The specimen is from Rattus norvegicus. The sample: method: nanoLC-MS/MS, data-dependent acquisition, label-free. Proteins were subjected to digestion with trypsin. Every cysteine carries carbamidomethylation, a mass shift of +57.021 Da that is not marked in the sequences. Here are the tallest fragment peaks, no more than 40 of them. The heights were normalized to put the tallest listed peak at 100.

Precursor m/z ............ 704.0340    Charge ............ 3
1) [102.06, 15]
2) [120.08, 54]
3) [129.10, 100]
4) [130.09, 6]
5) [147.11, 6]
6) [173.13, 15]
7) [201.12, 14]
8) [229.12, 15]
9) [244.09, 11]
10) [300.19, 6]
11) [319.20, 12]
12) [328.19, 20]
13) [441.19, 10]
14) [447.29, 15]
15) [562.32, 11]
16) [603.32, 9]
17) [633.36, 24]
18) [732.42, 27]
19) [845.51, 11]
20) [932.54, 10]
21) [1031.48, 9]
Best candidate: IKENGVCTEFSLVADKTAK (0.99)
Modified residues: only the fixed ones
Molecular formula: C91H152N24O31S
Monoisotopic mass: 2109.0776 Da
Precursor mass error: +1.2 ppm
Bond coverage: 9 of 18
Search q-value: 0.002
Source protein: Alpha-2u globulin (Obp3, Q63213)
Position in protein: 77-95
Measured neutral mass: 2109.080 Da
Explained peaks:
147.11,y1
319.20,y3
447.29,y4
562.32,y5
633.36,y6
732.42,y7
845.51,y8
932.54,y9
1031.48,b9
129.10,y1-H2O
130.09,y1-NH3
201.12,y2-NH3
244.09,int. EN
300.19,int. SLV
102.06,immonium E
120.08,immonium F